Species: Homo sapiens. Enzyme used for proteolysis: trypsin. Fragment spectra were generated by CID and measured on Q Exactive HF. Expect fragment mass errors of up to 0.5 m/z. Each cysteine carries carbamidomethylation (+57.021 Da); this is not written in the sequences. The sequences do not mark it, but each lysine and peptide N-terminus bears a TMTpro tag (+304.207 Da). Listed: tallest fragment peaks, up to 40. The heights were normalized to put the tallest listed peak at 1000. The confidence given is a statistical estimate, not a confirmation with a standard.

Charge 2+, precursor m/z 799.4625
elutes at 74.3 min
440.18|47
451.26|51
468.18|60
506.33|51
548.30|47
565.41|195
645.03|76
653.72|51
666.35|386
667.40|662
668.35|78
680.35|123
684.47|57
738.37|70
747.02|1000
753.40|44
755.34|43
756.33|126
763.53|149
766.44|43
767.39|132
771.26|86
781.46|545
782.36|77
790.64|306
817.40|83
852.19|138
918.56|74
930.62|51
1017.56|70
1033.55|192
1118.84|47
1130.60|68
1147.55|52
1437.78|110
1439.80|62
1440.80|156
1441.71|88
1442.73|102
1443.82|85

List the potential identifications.
  YLSLHDNK	very high

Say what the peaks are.
440.18 a1; 451.26 y1; 468.18 b1; 548.30 y2-NH3; 565.41 y2; 668.35 b3; 680.35 y3; 753.40 a4; 763.53 b4-H2O; 781.46 b4; 782.36 b4 iso1; 790.64 prec-H2O²⁺; 817.40 y4; 918.56 b5; 930.62 y5; 1017.56 y6; 1033.55 b6; 1147.55 b7

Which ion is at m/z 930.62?
The annotation at m/z 930.62 is y5, which stands for the last 5 residues (LHDNK), charge 1+.

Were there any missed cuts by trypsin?
None.

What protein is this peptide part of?
WD repeat-containing protein 82 (WDR82, Q6UXN9), residues 91 to 98.